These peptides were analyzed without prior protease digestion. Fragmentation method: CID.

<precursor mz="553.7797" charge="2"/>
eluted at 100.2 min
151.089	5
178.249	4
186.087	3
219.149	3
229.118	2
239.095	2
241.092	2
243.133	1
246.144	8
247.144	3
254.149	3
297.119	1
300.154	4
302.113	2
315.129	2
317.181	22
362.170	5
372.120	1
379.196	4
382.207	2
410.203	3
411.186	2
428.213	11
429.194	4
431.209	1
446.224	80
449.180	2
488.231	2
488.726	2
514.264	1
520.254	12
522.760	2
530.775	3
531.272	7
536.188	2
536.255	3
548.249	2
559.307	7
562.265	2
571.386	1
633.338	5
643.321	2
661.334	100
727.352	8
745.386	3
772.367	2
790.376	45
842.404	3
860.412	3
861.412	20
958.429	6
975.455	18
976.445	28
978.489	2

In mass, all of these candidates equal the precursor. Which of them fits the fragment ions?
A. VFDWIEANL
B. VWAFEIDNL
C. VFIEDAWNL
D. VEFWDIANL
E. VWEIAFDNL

A
b and y ions that find a matching peak: 13 for A, 3 for B, 5 for C, 7 for D and 3 for E.

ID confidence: very high, 99%
Peaks accounted for: y(2) (246.14), y(3) (317.18), y(4) (446.22), y(5) (559.31), y(6) (745.39), y(7) (860.41), b(2) (247.14), b(3) (362.17), b(4) (548.25), b(5) (661.33), b(6) (790.38), b(7) (861.41), b(8) (975.46), y(2)-NH3 (229.12), y(3)-NH3 (300.15), y(4)-H2O (428.21), y(4)-NH3 (429.19), y(7)-H2O (842.40), b(5)-H2O (643.32), b(6)-H2O (772.37), b(8)-NH3 (958.43), a(2) (219.15), a(4) (520.25), a(5) (633.34), internal-AN (186.09), internal-IE (243.13), internal-EAN-H2O (297.12), internal-DW (302.11), internal-EAN (315.13), internal-FDW (449.18), internal-FDWI (562.27)